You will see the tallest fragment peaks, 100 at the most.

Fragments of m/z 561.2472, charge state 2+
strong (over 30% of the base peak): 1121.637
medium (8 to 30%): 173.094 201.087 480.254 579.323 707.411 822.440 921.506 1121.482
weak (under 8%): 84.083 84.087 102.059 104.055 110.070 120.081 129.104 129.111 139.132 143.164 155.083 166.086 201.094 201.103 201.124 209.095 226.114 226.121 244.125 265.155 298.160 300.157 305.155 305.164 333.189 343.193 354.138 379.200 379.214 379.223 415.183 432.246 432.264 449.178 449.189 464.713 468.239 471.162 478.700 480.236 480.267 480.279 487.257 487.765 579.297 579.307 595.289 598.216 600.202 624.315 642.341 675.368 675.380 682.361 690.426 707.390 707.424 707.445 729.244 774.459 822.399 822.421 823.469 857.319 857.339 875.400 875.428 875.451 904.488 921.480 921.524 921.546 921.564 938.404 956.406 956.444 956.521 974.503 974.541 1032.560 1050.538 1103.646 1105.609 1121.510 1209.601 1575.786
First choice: MDSHEEKVF, probability 90%
PTMs: none; Mass error: -5.4 ppm; Matched intensity: 9%; Source protein: Coatomer subunit delta (ARCN1, P48444); Protein positions: 136-144; Taxon: Homo sapiens; Observed mass: 1120.480 Da; Order taken from the database: M1-D2, S3-H4
Peak identities:
110.070 → Imm-H
120.081 → Imm-F
166.086 → y(1)
265.155 → y(2)
471.162 → b(4)
478.700 → b(8)++
600.202 → b(5)
729.244 → b(6)
857.339 → b(7)
875.428 → y(7)
938.404 → b(8)-H2O
956.406 → b(8)
1121.482 → p

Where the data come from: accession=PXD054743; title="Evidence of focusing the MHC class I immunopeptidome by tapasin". The sample derives from Homo sapiens. Sample conditions: strain: LCL 721.220; material: B-lymphoblast cell line; genotype: HLA-B*44:02 with tapasin; extract: MHC class I immunoaffinity purified peptides, acid eluted; fraction: 2. The peptides were measured without protease digestion. Instrument of acquisition: TripleTOF 5600.